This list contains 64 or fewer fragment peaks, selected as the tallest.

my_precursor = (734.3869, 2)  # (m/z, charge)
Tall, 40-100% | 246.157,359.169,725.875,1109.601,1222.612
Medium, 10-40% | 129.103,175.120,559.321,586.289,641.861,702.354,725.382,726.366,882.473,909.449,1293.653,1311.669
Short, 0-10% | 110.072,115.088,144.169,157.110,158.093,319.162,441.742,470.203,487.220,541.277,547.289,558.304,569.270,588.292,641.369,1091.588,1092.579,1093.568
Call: RSDQVPPEIAEAR 0.99
Modified residues: none; Elemental formula: C61H102N20O22; Calculated mass: 1466.7478 Da; Precursor error: +7.8 ppm; Matched intensity: 81%; Source protein: Ribosomal protein uS12 methylthiotransferase RimO (rimO, A0A8S0X6G2); Observed mass: 1466.759 Da
Annotation:
y1-H2O	157.110
y1-NH3	158.093
y1	175.120
y2	246.157
b3	359.169
y8++	441.742
b4-NH3	470.203
b10++	547.289
a5	558.304
y5	559.321
b5-NH3	569.270
b5	586.289
prec-H2O++	725.382
prec-NH3++	725.875
y8	882.473
b8	909.449
y10-H2O	1091.588
y10-NH3	1092.579
b10	1093.568
y10	1109.601
b11	1222.612
b12	1293.653
y12	1311.669

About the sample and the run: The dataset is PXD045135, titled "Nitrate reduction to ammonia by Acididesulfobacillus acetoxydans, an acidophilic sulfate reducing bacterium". Species of origin: Acididesulfobacillus acetoxydans. Conditions of this sample: strain: DSM 29876; material: cells; medium: anoxic basal medium with glycerol and yeast extract; time: mid-exponential phase; treatment: sulfate as electron acceptor (20 mM sulfate). Proteins were cut into peptides with trypsin. Precursors were fragmented using HCD; instrument: Orbitrap Exploris 480.